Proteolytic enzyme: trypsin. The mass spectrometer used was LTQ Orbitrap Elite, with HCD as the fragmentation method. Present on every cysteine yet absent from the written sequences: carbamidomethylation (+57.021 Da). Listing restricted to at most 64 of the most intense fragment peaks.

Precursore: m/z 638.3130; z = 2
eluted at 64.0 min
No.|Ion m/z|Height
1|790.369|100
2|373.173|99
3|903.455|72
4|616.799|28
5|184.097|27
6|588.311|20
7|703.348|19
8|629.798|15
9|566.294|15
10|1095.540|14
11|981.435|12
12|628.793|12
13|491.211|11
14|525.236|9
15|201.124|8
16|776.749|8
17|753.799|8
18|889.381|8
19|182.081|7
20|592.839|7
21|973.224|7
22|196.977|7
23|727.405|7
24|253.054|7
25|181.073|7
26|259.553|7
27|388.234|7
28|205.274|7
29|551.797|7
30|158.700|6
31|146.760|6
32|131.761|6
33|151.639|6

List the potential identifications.
SGK[Succinyl]ISDAEVNR
Conf.: 99%
Other candidates: nothing close

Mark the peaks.
int(IS) 201.12 | b3 373.17 | y3 388.23 | y9²⁺ 566.29 | y5 588.31 | p-NH3²⁺ 629.80 | y6 703.35 | y7 790.37 | y8 903.46

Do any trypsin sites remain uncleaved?
No.